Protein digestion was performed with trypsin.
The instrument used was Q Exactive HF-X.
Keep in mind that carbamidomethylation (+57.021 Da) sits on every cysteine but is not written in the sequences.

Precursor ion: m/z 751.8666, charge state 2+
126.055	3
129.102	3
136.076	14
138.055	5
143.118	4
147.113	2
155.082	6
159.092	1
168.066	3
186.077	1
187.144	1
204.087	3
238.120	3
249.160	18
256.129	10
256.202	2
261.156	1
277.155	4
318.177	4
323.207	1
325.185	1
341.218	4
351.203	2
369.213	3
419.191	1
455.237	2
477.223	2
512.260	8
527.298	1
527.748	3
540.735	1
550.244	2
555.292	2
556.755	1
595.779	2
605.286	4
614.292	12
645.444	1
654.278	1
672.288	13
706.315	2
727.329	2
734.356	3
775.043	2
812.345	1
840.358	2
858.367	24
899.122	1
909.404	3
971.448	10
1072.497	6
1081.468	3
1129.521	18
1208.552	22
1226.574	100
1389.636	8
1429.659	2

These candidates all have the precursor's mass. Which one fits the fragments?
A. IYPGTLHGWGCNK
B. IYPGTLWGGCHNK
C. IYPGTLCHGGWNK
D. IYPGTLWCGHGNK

IYPGTLWCGHGNK (D).

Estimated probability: 0.99
Ions assigned:
* 129.102 = y1-H2O
* 136.076 = Imm-Y
* 147.113 = y1
* 155.082 = internal PG
* 159.092 = Imm-W
* 238.120 = internal PGT-H2O
* 249.160 = a2
* 256.129 = internal PGT
* 261.156 = y2
* 277.155 = b2
* 318.177 = y3
* 369.213 = internal PGTL
* 419.191 = internal YPGT
* 455.237 = y4
* 512.260 = y5
* 527.748 = y9-H2O++
* 555.292 = internal PGTLW
* 556.755 = y10-NH3++
* 672.288 = y6
* 858.367 = y7
* 971.448 = y8
* 1072.497 = y9
* 1129.521 = y10
* 1226.574 = y11
* 1389.636 = y12